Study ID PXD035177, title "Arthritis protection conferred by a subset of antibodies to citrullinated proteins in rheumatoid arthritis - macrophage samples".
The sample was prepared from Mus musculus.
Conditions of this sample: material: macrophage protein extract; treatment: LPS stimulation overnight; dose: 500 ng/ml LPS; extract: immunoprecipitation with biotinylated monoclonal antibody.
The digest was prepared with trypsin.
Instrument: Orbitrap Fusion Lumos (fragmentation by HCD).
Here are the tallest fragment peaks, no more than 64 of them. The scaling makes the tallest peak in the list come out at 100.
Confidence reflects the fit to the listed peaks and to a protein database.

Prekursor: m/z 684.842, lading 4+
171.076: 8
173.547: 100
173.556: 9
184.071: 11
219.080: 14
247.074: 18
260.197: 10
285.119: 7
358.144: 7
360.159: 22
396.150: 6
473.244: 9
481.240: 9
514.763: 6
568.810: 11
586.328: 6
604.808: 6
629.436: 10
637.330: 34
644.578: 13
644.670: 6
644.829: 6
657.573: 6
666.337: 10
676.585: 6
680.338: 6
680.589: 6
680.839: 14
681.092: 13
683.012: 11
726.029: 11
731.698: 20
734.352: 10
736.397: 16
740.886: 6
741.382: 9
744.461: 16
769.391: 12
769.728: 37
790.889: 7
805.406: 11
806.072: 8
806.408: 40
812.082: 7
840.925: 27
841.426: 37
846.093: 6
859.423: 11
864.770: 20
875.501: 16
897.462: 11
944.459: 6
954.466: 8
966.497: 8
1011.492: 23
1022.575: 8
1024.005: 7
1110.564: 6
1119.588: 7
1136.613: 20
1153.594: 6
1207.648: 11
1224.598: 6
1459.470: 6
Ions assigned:
* 260.197 = y_2
* 629.436 = y_5
* 744.461 = y_6
* 875.501 = y_7
* 1022.575 = y_8
* 1136.613 = y_9
* 568.810 = y_9(2+)
* 1207.648 = y_10
* 740.886 = y_12(2+)
* 805.406 = y_13(2+)
* 840.925 = y_14(2+)
* 897.462 = y_15(2+)
* 731.698 = y_18(3+)
* 1153.594 = y_19(2+)
* 769.391 = y_19(3+)
* 812.082 = y_20(3+)
* 864.770 = y_22(3+)
* 1119.588 = y_9-NH3
* 184.071 = b_3-H2O
* 285.119 = b_4-H2O
* 680.338 = prec-H2O(4+)
* 680.589 = prec-NH3(4+)
* 680.839 = prec-NH3(4+) M+1
* 681.092 = prec-NH3(4+) M+2
* 741.382 = y_12(2+) M+1
* 841.426 = y_14(2+) M+1
Ranked matches:
1. GSGTQLFDHIAEC(+57.02)LANFMDKLQIK (confidence 0.99)
Modifications: carbamidomethylation on C13
Formula: C120H190N32O37S2
Monoisotopic mass: 2735.3411 Da
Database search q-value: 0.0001
Source protein: Hexokinase-2 (Hk2, O08528)
Protein positions: 121-144
Species: Mus musculus
Neutral mass: 2735.339 Da
Residues the ladder does not order: G1-S2, G3-T4, F7-H9, C13-L14, K20-Q22, I23-K24
Looks chimeric with: DMIILPEMVGSMVGVYNGK, 3+, precursor 685.01. Ions: b_2 247.074, b_3 360.159, b_4 473.244, y_4 481.240, b_5 586.328, y_6 637.330, y_7 736.397, y_9 954.466, y_10 1011.492, y_11 1110.564